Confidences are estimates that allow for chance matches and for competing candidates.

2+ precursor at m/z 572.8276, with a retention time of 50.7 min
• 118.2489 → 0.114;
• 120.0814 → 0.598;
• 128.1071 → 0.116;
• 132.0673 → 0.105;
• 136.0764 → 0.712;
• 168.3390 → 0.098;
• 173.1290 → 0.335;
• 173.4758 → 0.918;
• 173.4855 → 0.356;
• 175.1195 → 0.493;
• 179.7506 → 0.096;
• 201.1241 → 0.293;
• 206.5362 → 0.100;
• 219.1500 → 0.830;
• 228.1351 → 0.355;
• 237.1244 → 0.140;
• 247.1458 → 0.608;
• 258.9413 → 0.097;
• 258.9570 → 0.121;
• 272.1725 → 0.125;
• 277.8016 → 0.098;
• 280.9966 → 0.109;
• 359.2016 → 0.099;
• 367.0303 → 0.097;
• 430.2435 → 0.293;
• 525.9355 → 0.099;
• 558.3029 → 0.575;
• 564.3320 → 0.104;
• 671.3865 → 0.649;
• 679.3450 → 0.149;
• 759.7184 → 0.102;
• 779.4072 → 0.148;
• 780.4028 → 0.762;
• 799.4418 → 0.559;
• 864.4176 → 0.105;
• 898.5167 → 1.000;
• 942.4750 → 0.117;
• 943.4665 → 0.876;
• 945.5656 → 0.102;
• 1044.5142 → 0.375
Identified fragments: y1 (175.1195) | y2 (272.1725) | y4 (430.2435) | y5 (558.3029) | y6 (671.3865) | y7 (799.4418) | y8 (898.5167) | b2 (247.1458) | a2 (219.1500) | internal VQ (228.1351) | Imm-F (120.0814)
Assignment: FVVQLQGTPR - 0.99
Formula: C52H85N15O14 | Calculated monoisotopic mass: 1143.6400 Da | Error: +0.5 ppm | Backbone bonds with an ion: 7 of 9 | Order not fixed by the main ion series: F1-V2, G7-T8

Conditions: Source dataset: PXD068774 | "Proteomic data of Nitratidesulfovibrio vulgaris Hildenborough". The sample derives from Nitratidesulfovibrio vulgaris str. Hildenborough. Experimental condition: strain: Hildenborough DSM 644; material: whole cell pellet; treatment: no sulfamethoxazole; dose: 0 µM; medium: hydrogen, acetate, sulfate; time: day 31, late stationary phase; extract: tryptic digest of crude extract. The proteins were cleaved with trypsin. Measured on Orbitrap Fusion (HCD).